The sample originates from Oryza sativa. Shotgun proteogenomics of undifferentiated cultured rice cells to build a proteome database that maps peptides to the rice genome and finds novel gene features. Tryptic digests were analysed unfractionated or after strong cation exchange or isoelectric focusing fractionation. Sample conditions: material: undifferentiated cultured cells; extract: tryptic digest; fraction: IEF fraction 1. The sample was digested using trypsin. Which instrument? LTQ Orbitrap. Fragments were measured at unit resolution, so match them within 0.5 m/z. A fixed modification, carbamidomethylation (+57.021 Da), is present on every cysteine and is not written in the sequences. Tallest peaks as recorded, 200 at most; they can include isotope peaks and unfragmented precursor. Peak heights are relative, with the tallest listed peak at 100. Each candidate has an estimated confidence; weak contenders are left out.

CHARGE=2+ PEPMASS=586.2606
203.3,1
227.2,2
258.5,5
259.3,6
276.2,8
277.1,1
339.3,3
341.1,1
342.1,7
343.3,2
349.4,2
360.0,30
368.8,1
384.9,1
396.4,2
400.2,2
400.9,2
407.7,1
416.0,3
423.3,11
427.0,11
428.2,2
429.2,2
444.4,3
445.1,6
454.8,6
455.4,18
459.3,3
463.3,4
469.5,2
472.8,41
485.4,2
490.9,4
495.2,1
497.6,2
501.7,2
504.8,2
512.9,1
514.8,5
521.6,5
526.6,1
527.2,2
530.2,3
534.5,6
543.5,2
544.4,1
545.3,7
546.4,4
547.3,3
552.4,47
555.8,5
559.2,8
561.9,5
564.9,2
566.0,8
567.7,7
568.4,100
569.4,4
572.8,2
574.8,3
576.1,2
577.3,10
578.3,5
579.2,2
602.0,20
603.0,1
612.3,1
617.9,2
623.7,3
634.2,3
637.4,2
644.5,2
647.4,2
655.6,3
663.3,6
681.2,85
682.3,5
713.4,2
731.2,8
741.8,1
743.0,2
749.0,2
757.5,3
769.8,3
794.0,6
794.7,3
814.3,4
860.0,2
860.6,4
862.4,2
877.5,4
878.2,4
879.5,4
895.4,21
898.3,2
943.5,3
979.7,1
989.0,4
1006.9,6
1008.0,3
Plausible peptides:
#1 EM(+15.99)TLEEFEK - 99%
Modified residues: oxidation on M2
Neutral mass: 1170.507 Da
Order not fixed by the main ion series: E1-M2, T3-L4, E8-K9
Interpreted peaks: 276.2 -> y2+ +EK, 423.3 -> y3+ +F, 552.4 -> y4+ +E, 681.2 -> y5+ +E, 895.4 -> y7+ +TL, 663.3 -> y5-H2O+, 360.0 -> b3-H2O+, 731.2 -> b6-H2O+, 577.3 -> parent-H2O++, 682.3 -> y5+ isotope